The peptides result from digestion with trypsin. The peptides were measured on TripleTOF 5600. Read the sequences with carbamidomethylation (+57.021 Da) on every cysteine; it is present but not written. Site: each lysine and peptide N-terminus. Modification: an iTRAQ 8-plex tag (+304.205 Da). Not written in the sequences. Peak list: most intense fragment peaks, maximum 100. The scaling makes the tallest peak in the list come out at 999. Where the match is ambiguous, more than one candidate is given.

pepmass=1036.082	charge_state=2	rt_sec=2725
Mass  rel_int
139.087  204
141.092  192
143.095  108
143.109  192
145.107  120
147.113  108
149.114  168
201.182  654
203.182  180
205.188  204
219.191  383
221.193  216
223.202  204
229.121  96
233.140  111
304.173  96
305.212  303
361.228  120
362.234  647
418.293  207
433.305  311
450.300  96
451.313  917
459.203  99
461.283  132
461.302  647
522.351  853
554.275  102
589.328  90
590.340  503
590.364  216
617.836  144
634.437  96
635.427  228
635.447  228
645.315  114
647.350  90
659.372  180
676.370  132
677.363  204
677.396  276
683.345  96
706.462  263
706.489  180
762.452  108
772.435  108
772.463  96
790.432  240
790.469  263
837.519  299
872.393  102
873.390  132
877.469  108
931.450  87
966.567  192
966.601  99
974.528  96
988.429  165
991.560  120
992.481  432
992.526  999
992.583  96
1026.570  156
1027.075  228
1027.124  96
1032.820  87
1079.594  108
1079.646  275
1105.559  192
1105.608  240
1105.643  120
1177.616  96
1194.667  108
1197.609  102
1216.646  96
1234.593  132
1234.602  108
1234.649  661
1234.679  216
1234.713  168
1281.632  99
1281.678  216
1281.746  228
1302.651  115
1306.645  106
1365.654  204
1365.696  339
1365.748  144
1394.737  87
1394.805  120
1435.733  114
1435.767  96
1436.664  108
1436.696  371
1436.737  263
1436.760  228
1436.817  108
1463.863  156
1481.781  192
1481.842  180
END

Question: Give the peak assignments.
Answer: b7 = 992.526 | y1 = 451.313 | y2 = 522.351 | b9 = 1234.649 | b1 = 362.234 | b2 = 461.302 | b3 = 590.340 | b10 = 1365.696 | a2 = 433.305 | whole tag = 305.212 | y5 = 837.519 | y7 = 1079.646 | b5 = 790.469 | b11 = 1436.737 | b8 = 1105.608 | y3 = 635.447 | prec-H2O++ = 1027.075 | y9 = 1281.678 | y6 = 966.567 | b4-H2O = 659.372 | y4 = 706.489 | y11 = 1481.842 | y10 = 1394.805 | y8 = 1194.667 | b7-H2O = 974.528 | internal VE = 229.121 | b5-H2O = 772.463 | b9-H2O = 1216.646 | y8-NH3++ = 589.328

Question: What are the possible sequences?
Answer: GVESLSDIEMALAK
How sure: very strong, 99%